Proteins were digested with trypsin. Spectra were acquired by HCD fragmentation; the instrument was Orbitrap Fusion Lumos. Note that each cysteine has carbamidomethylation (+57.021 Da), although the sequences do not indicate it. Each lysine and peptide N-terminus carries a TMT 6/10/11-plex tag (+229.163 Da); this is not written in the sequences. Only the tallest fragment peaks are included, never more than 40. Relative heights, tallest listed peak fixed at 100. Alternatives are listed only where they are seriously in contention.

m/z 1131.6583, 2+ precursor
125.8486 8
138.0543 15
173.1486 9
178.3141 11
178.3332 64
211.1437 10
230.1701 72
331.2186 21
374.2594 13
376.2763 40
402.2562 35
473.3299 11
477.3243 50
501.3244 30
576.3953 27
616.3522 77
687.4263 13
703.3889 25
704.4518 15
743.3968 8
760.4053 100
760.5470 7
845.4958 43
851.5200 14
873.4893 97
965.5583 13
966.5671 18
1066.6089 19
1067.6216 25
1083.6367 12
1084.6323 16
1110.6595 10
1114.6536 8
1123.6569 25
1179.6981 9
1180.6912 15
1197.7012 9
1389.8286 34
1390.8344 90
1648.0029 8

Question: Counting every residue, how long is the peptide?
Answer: 17 residues in total.

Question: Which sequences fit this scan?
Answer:
#1 TAVDSGIPLLTNFQVTK [high]

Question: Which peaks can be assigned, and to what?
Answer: 376.2763 -> y1; 477.3243 -> y2; 576.3953 -> y3; 704.4518 -> y4; 851.5200 -> y5; 965.5583 -> y6; 1066.6089 -> y7; 1179.6981 -> y8; 1389.8286 -> y10; 331.2186 -> b1; 402.2562 -> b2; 501.3244 -> b3; 616.3522 -> b4; 703.3889 -> b5; 760.4053 -> b6; 873.4893 -> b7; 1083.6367 -> b9; 687.4263 -> y4-17; 374.2594 -> a2; 473.3299 -> a3; 845.4958 -> a7; 211.1437 -> int IP; 230.1701 -> whole tag; 1067.6216 -> y7 iso1; 1084.6323 -> b9 iso1

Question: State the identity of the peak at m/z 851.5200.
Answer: You are looking at y5 at m/z 851.5200, which corresponds to the last 5 residues (FQVTK), charge 1+.

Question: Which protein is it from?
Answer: Carbamoyl-phosphate synthase [ammonia], mitochondrial (CPS1, P31327), residues 1455 to 1471.

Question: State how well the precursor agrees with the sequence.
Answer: The theoretical value, m/z 1131.6591, yields a relative error of -0.7 ppm.